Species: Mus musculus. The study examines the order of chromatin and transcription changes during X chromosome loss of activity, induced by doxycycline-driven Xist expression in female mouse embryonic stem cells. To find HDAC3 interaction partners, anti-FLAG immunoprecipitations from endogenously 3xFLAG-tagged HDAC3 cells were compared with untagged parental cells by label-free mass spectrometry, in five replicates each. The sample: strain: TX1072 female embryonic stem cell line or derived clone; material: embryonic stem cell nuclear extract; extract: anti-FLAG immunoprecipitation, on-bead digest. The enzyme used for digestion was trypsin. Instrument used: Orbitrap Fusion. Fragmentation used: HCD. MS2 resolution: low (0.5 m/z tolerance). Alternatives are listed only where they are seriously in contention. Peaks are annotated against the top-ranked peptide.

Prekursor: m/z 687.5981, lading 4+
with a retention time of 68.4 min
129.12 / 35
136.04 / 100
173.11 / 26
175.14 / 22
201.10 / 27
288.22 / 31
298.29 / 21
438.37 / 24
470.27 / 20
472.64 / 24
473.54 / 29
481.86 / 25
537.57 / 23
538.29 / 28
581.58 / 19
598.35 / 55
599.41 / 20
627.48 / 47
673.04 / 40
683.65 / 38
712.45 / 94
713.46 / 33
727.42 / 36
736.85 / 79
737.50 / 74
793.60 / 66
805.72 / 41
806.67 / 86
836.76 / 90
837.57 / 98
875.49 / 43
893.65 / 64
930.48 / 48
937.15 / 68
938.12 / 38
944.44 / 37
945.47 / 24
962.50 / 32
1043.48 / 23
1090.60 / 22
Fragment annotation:
175.14,y1+
288.22,y2+
930.48,y8+
1043.48,y9+
736.85,y13++
793.60,y14++
836.76,y15++
893.65,y16++
937.15,y17++
470.27,b4+
598.35,b5+
712.45,b6+
875.49,b7+
438.37,b7++
962.50,b8+
481.86,b8++
538.29,b9++
129.12,a1+
136.04,Y immonium
599.41,b5+ isotope
713.46,b6+ isotope
Candidate sequences:
* RLEAQNYSLSLTAEQLSHSMAELR - 0.99
Error: -2.7 ppm; Bonds covered: 12 of 23; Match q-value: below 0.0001; Protein match: Genetic suppressor element 1 (Gse1, Q3U3C9); Protein positions: 1149-1172; Stretches of unproven order: R1-A4, T12-Q15, S17-E22